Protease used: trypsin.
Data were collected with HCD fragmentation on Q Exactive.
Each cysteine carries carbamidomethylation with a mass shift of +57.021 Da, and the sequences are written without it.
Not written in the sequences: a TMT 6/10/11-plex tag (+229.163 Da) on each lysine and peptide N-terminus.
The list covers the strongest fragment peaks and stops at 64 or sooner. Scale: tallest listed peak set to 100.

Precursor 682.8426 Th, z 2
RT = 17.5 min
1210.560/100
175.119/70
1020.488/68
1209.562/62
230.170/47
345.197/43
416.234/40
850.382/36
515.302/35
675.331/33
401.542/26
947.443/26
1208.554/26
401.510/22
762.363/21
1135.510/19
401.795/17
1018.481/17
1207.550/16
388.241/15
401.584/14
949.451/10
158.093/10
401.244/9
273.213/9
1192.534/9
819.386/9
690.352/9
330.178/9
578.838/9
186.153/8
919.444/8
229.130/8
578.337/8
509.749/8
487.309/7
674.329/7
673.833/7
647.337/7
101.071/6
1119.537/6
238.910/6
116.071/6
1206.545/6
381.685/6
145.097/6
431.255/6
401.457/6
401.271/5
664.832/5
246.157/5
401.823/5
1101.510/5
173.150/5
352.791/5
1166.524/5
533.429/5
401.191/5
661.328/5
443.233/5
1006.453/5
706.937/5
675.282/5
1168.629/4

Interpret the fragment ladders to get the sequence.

Since the precursor at m/z 682.8426 has charge 2+, its neutral mass is 1363.671 Da.

Reading from the C-terminal end, the y series starts at water plus a proton (19.018):
y1 175.119: +156.101 = R
y2 246.157: +71.038 = A
y? 690.352: +444.195 = a gap, left open
y? 850.382: +160.030 = C(+57.02)
y? 949.451: +99.069 = V
y? 1020.488: +71.037 = A
Last y ion to whole peptide (MH+): 344.19 = D with the terminal +229.16

b series from the N-terminal end, starting value H+ (1.007):
b1 345.197: +344.190 = D with the terminal +229.16
b2 416.234: +71.037 = A
b3 515.302: +99.068 = V
b4 675.331: +160.029 = C(+57.02)
b5 762.363: +87.032 = S
b6 819.386: +57.023 = G
b7 947.443: +128.057 = Q
b8 1018.481: +71.038 = A
b9 1119.537: +101.056 = T
Step from the last b ion to MH+ less water: 227.13 = a gap that may be A + R, or L/I + N, or Q + V (this step gives no order)

Result: DAVCSGQATAR, 1363.672 Da (calculated).

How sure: 99%
What each peak is: 175.119 y1+, 246.157 y2+, 690.352 y7+, 850.382 y8+, 949.451 y9+, 1020.488 y10+, 345.197 b1+, 416.234 b2+, 515.302 b3+, 675.331 b4+, 762.363 b5+, 819.386 b6+, 947.443 b7+, 1018.481 b8+, 1119.537 b9+, 158.093 y1-NH3+, 229.130 y2-NH3+, 330.178 y3-NH3+, 1101.510 b9-H2O+, 388.241 a2+, 487.309 a3+, 647.337 a4+, 919.444 a7+, 673.833 parent-H2O++, 674.329 parent-NH3++, 101.071 Q immonium, 230.170 intact tag